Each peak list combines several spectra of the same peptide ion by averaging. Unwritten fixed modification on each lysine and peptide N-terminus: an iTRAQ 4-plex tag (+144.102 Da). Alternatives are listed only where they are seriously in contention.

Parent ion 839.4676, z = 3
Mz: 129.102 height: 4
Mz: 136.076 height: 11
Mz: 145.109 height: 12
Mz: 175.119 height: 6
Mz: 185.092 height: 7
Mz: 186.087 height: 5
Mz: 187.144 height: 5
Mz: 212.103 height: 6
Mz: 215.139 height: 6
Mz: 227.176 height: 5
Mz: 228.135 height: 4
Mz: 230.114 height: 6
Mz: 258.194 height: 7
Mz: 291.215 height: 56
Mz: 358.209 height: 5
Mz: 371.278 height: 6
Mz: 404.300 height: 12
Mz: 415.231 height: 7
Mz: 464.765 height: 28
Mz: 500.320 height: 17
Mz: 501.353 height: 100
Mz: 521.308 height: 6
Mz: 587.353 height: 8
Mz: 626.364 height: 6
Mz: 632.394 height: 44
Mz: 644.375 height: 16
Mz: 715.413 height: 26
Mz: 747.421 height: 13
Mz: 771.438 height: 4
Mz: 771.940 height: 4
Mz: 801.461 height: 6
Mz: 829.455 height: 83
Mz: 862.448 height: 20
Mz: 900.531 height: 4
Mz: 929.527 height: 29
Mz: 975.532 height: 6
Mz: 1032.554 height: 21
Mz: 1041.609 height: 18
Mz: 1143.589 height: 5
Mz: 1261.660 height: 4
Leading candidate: ILESGANVILTTQGIDDMPLK (confidence 0.99)
Modifications: only the fixed ones; Elemental formula: C105[13C]6H190N26[15N]2O35S; Calculated mass: 2515.3811 Da; Matched intensity: 81%; Stretches of unproven order: V8-I9, L10-T11, T12-Q13
Peak identities:
  291.22 y1+ +K
  404.30 y2+ +L
  501.35 y3+ +P
  632.39 y4+ +M
  747.42 y5+ +D
  862.45 y6+ +D
  975.53 y7+ +I
  1032.55 y8+ +G
  1261.66 y10+ +TQ
  258.19 b1+ +I
  371.28 b2+ +L
  500.32 b3+ +E
  587.35 b4+ +S
  644.38 b5+ +G
  715.41 b6+ +A
  829.46 b7+ +N
  1041.61 b9+ +VI
  1143.59 y9-NH3+
  626.36 b5-H2O+
  801.46 a7+
  186.09 int. AN
  187.14 int. LT-CO
  212.10 int. TQ-H2O
  215.14 int. LT
  227.18 int. IL
  230.11 int. TQ
  145.11 whole tag

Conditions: Source species: Plasmodium falciparum. Fragment ions were generated by HCD.